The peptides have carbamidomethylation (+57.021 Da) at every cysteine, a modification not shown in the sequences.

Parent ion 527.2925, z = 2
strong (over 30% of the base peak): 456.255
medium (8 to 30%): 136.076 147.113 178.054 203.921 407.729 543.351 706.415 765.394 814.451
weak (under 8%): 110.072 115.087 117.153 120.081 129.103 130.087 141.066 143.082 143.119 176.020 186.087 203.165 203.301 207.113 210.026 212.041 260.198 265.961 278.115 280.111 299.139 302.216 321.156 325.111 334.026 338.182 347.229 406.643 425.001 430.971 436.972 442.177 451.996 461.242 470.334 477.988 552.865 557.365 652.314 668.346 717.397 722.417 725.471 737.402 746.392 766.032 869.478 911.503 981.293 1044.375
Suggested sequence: AAPPCSPLLK
Assignment confidence: secure, 99%
Elemental formula: C47H80N12O13S; Explained intensity: 51%; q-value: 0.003; Measured neutral mass: 1052.570 Da; Specificity: one end was not made by the enzyme; Order not shown by the fragments: P7-L8
Explained peaks: a2 at 115.09, y1-H2O at 129.10, y1-NH3 at 130.09, b2 at 143.08, y1 at 147.11, y2 at 260.20, y7²⁺ at 407.73, int. PPCS at 442.18, y8²⁺ at 456.26, y4 at 470.33, y5 at 557.37, int. PPCSPL at 652.31, int. PCSPLL at 668.35, y6 at 717.40, y7 at 814.45, y8 at 911.50

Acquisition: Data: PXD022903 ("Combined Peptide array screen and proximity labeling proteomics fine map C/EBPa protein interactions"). The material is from Homo sapiens. Proteolysis was carried out with trypsin. The technique used to fragment the peptides was HCD.